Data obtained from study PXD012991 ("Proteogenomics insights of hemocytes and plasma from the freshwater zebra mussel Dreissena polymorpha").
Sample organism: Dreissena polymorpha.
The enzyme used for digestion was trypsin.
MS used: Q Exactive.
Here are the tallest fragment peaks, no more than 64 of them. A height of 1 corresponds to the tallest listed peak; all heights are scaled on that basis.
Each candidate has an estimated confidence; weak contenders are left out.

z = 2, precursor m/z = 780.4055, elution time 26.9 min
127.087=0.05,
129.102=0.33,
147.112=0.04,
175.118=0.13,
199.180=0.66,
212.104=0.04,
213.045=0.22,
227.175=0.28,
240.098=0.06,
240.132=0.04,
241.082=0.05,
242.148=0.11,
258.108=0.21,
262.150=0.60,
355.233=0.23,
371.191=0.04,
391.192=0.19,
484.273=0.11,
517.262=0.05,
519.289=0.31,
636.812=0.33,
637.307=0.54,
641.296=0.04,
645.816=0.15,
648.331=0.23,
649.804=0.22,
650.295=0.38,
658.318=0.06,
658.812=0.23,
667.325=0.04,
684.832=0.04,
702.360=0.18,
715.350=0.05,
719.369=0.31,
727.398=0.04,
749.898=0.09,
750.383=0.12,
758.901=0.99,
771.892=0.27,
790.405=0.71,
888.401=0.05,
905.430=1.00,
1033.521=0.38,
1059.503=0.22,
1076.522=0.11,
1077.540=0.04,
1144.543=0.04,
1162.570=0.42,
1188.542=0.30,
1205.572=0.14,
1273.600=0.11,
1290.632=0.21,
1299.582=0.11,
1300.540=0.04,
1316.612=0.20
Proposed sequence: LLQEK(carb)DAAEKESR
Reliability: medium, 65%
Close rivals: (carb)-LLQEKDAAEKESR [very low, 25%]
Neutral mass: 1558.796 Da
Peak identities under the best match: 905.430 is y8+; 790.405 is y7+; 199.180 is a2+; 262.150 is y2+; 519.289 is y4+; 719.369 is y6+; 1188.542 is y10-NH3+; 227.175 is b2+; 771.892 is parent-NH3++; 648.331 is y5+; 355.233 is b3+; 658.812 is y11-NH3++; 1059.503 is y9-NH3+; 258.108 is internal-QE; 1316.612 is y11-NH3+; 391.192 is y3+; 1205.572 is y10+; 175.118 is y1+; 242.148 is internal-LQ; 484.273 is b4+; 1076.522 is y9+; 658.318 is y11-H2O++; 240.098 is internal-QE-H2O; 715.350 is y12-NH3++; 888.401 is y8-NH3+; 684.832 is b12-NH3++; 371.191 is internal-LQE; 667.325 is y11++